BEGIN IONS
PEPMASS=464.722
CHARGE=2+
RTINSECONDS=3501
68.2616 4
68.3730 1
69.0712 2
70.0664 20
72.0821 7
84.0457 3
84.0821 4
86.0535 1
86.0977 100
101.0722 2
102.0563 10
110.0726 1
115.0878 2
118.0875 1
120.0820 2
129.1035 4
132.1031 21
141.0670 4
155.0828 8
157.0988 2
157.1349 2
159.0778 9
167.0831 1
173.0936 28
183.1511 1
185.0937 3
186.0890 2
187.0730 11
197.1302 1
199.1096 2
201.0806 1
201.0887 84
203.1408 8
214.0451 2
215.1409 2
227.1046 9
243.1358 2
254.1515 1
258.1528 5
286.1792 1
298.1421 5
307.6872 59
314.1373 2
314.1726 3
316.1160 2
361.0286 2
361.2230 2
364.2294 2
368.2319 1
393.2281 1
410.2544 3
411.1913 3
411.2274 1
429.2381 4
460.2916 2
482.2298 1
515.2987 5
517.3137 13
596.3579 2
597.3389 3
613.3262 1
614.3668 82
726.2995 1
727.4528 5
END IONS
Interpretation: GEEPSPEAL (0.99)
Modified residues: none
Calculated monoisotopic mass: 927.4185 Da
Explained intensity: 36%
Protein: Serine/threonine-protein kinase SIK3 (SIK3, Q9Y2K2)
Protein positions: 451-459
Measured neutral mass: 927.429 Da
Residues whose order the peaks leave open: G1-E2, P4-S5, P6-E7
Peak annotations: immonium P (70.0664); immonium E-H2O (84.0457); immonium L/I (86.0977); immonium E (102.0563); y1 (132.1031); a2 (159.0778); b2 (187.0730); y2 (203.1408); PEA internal (298.1421); EPS internal (314.1373); y3-H2O (314.1726); b3 (316.1160); EPSP internal (411.1913); y4-H2O (411.2274); y4 (429.2381); PSPEA internal (482.2298); y6 (613.3262); b7 (726.2995)

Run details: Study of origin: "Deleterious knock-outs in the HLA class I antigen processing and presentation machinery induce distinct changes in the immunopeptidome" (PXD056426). In terms of species, the sample is from Homo sapiens. Sample details: strain: HAP1; material: cultured cells; extract: HLA class I immunopeptides (W6/32 immunoprecipitation). No protease was added before measurement. The spectra come from Q Exactive HF, and fragmentation was by HCD.